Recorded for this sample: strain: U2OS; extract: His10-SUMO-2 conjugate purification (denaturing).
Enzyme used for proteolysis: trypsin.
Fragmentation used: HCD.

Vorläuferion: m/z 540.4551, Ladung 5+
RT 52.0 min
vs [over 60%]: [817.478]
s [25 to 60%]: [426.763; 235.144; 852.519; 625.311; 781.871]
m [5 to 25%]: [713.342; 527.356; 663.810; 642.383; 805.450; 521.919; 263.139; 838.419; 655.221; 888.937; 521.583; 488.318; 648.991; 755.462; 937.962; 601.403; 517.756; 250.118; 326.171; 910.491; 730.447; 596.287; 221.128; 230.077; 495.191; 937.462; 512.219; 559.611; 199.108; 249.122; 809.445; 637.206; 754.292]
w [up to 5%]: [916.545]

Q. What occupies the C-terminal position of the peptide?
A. It is arginine (R).

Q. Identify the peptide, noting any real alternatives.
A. FTMDC[Carbamidomethyl]VAPTIHVYEHHENRWR
Match confidence: confident

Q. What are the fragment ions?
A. 517.756 (y7^2) | 663.810 (y9^2) | 713.342 (y10^2) | 781.871 (y11^2) | 521.583 (y11^3) | 838.419 (y12^2) | 888.937 (y13^2) | 937.462 (y14^2) | 625.311 (y14^3) | 648.991 (y15^3) | 249.122 (b2) | 495.191 (b4) | 655.221 (b5) | 754.292 (b6) | 637.206 (b5-H2O) | 221.128 (a2) | 521.919 (y11^3 isotope) | 937.962 (y14^2 isotope)

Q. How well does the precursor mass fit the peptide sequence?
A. Theoretical m/z 540.4539; mass error +2.3 ppm.

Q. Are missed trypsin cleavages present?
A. It contains 1, located after R19.

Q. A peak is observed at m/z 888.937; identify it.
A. That peak, m/z 888.937, is y13^2: the last 13 residues (TIHVYEHHENRWR), charge 2+.

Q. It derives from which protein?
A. ER membrane protein complex subunit 8 (EMC8, O43402), residues 132 to 152.